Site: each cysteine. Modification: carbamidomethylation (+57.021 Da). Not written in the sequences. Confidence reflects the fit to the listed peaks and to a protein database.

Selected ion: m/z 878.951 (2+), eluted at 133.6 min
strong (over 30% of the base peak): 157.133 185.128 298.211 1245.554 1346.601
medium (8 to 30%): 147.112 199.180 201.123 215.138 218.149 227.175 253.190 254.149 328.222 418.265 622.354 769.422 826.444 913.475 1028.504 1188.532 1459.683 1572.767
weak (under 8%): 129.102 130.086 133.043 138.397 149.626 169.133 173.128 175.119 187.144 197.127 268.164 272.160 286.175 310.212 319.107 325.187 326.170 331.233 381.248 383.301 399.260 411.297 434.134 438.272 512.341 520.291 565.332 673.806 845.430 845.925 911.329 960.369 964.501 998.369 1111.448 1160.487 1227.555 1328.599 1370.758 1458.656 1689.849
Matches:
* AILITGCDSGFGFSLAK (99%)
Molecular formula: C79H125N19O24S
Share of listed intensity explained: 86%
Bond coverage: 15 of 16
Measured neutral mass: 1755.887 Da
Annotated peaks: 129.102 -> y1-H2O; 130.086 -> y1-NH3; 133.043 -> imm(C(cam)); 147.112 -> y1; 157.133 -> a2; 185.128 -> b2; 187.144 -> internal IT-CO; 197.127 -> internal IT-H2O; 199.180 -> internal IL-CO; 201.123 -> y2-NH3; 215.138 -> internal IT; 218.149 -> y2; 227.175 -> internal IL; 254.149 -> internal ITG-H2O; 272.160 -> internal ITG; 298.211 -> b3; 310.212 -> internal LIT-H2O; 319.107 -> internal TGC; 328.222 -> internal LIT; 331.233 -> y3; 383.301 -> a4; 411.297 -> b4; 418.265 -> y4; 434.134 -> internal TGCD; 512.341 -> b5; 565.332 -> y5; 622.354 -> y6; 673.806 -> y13 2+; 769.422 -> y7; 826.444 -> y8; 913.475 -> y9; 1028.504 -> y10; 1188.532 -> y11; 1245.554 -> y12; 1328.599 -> y13-H2O; 1346.601 -> y13; 1459.683 -> y14; 1572.767 -> y15

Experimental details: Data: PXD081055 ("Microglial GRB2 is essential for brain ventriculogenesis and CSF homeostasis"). Material from Mus musculus was analysed. The sample: material: whole brain; genotype: microglia-specific Grb2 knockout (Cx3cr1-Cre Grb2 fl/fl); health: hydrocephalus. Protein cleavage by trypsin. How were the spectra acquired? On Q Exactive Plus, using HCD.